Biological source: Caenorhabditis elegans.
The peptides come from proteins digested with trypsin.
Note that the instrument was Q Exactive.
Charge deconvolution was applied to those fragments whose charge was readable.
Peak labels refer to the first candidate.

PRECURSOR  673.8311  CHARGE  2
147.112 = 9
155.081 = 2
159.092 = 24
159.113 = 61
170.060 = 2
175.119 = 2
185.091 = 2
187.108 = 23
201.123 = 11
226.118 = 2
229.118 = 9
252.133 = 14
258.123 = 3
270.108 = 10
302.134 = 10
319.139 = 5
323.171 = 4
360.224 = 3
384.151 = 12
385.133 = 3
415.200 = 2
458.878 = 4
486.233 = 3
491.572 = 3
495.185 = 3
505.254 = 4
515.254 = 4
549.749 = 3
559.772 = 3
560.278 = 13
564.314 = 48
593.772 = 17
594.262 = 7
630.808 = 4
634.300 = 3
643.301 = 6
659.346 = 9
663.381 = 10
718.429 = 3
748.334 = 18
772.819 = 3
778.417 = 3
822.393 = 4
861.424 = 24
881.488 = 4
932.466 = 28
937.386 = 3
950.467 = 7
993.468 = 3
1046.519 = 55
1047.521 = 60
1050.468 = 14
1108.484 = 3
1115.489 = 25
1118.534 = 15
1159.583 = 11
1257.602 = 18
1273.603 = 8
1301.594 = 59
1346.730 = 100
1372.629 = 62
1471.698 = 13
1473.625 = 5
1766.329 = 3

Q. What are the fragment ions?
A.
175.119 y1
505.254 y4
634.300 y5
748.334 y6
861.424 y7
932.466 y8
1118.534 y9
559.772 y9 2+
229.118 b2
415.200 b3
486.233 b4
201.123 a2
159.092 imm W

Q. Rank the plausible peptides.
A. VEWALNEMAQR
Reliability: very strong, 99%